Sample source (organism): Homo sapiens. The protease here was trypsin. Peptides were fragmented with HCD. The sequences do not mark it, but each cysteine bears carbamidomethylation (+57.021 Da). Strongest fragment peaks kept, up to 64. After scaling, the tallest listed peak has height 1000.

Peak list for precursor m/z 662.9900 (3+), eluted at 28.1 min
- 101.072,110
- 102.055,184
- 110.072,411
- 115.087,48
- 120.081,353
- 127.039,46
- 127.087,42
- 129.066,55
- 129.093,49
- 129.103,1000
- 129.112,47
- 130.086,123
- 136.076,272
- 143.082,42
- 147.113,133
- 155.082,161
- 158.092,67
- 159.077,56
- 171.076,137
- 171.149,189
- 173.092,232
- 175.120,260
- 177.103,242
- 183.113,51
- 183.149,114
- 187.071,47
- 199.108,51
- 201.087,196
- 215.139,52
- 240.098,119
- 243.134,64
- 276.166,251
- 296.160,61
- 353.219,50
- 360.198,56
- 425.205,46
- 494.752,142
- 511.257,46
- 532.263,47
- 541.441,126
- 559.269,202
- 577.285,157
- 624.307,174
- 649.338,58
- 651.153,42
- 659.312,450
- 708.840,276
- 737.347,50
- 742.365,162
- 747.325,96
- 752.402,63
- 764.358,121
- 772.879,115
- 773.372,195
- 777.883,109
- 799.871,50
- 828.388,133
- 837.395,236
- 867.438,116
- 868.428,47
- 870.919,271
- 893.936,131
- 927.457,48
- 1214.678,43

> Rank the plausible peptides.
EALEQVAEEGRQQNETR - confident

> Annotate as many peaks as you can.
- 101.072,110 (Imm-Q)
- 102.055,184 (a1)
- 110.072,411 (?)
- 115.087,48 (?)
- 120.081,353 (?)
- 127.039,46 (?)
- 127.087,42 (?)
- 129.066,55 (?)
- 129.093,49 (?)
- 129.103,1000 (?)
- 129.112,47 (Imm-R)
- 130.086,123 (?)
- 136.076,272 (?)
- 143.082,42 (?)
- 147.113,133 (?)
- 155.082,161 (?)
- 158.092,67 (y1-NH3)
- 159.077,56 (?)
- 171.076,137 (?)
- 171.149,189 (?)
- 173.092,232 (a2)
- 175.120,260 (y1)
- 177.103,242 (?)
- 183.113,51 (?)
- 183.149,114 (?)
- 187.071,47 (?)
- 199.108,51 (?)
- 201.087,196 (b2)
- 215.139,52 (?)
- 240.098,119 (?)
- 243.134,64 (?)
- 276.166,251 (y2)
- 296.160,61 (b3-H2O)
- 353.219,50 (?)
- 360.198,56 (?)
- 425.205,46 (b4-H2O)
- 494.752,142 (y8^2)
- 511.257,46 (?)
- 532.263,47 (?)
- 541.441,126 (?)
- 559.269,202 (y9^2)
- 577.285,157 (?)
- 624.307,174 (?)
- 649.338,58 (?)
- 651.153,42 (?)
- 659.312,450 (y11^2)
- 708.840,276 (y12^2)
- 737.347,50 (?)
- 742.365,162 (?)
- 747.325,96 (?)
- 752.402,63 (?)
- 764.358,121 (y13-NH3^2)
- 772.879,115 (y13^2)
- 773.372,195 (?)
- 777.883,109 (?)
- 799.871,50 (?)
- 828.388,133 (y14-H2O^2)
- 837.395,236 (y14^2)
- 867.438,116 (?)
- 868.428,47 (?)
- 870.919,271 (?)
- 893.936,131 (y15^2)
- 927.457,48 (?)
- 1214.678,43 (?)

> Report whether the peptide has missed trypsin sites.
Count: 1. Location: after R11.

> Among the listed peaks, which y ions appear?
y1, y2, y8, y9, y11, y12, y13, y14 and y15.

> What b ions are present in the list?
b2.